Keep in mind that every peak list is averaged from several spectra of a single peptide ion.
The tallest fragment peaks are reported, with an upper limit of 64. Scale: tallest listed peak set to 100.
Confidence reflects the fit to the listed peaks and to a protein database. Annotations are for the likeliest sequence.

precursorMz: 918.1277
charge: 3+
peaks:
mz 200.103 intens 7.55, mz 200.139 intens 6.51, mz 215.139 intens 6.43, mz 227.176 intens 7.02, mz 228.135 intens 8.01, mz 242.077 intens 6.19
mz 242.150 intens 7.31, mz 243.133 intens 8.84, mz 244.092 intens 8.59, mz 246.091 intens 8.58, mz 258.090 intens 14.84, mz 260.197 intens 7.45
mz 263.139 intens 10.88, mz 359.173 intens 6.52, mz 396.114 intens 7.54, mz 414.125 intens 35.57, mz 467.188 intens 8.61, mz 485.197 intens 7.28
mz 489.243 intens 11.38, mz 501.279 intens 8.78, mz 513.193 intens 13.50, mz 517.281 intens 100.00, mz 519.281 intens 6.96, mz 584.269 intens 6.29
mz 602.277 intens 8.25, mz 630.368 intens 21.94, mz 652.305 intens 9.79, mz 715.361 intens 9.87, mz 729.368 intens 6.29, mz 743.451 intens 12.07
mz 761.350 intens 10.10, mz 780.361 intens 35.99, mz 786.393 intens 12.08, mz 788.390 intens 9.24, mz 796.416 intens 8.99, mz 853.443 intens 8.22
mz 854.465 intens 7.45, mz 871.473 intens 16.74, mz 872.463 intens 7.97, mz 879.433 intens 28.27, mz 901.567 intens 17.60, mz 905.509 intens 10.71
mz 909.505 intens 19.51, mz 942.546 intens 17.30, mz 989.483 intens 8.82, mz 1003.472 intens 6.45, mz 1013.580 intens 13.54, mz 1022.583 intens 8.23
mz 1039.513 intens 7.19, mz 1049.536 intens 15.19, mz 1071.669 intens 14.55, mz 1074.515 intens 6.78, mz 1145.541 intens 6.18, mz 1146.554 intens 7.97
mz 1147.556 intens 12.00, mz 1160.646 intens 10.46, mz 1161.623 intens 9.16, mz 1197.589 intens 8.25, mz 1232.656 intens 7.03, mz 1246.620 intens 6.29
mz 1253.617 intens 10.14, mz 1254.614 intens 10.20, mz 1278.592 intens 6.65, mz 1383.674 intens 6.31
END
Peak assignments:
m/z 260.197: y2
m/z 517.281: y4
m/z 630.368: y5
m/z 743.451: y6
m/z 942.546: y8
m/z 1013.580: y9
m/z 1160.646: y10
m/z 242.150: b3
m/z 602.277: b7
m/z 715.361: b8
m/z 1147.556: b12
m/z 1278.592: b13
m/z 729.368: y13-NH3^2
m/z 584.269: b7-H2O
m/z 853.443: b10-H2O
Hits:
* AGLSASDIGVFEMNEAFAAQILPC[Carbamidomethyl]IK [near certain, 99%]
Elemental formula: C122H194N30O38S2; Monoisotopic mass: 2751.3612 Da; Backbone bonds with an ion: 12 of 25; Protein's organism: Escherichia coli; Order taken from the database: A1-L3, S4-D7, G9-E12, N14-A16, A19-Q20, P23-C24, I25-K26

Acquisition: Taxonomy: Escherichia coli. Precursors were fragmented using HCD.